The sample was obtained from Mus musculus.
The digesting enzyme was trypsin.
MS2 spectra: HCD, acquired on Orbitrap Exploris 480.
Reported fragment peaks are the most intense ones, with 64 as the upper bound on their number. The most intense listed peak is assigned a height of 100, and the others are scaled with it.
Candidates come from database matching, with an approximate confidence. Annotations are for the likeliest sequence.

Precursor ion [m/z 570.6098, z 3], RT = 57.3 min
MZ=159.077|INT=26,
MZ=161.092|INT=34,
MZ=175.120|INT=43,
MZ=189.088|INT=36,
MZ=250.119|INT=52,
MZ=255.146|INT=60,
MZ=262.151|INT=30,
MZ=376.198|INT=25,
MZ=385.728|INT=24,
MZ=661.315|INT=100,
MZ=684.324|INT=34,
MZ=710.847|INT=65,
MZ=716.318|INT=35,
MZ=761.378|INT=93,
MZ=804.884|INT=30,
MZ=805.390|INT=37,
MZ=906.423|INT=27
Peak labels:
y1 +R: 175.120
y2 +S: 262.151
y12++: 710.847
y13++ +T: 761.378
y14++ +S: 804.884
b2 +TS: 189.088
b7: 661.315
b13-NH3++: 716.318
a2: 161.092
int SA: 159.077
y14++ M+1: 805.390
Top candidate: TSTVNSAREELMESR (favoured)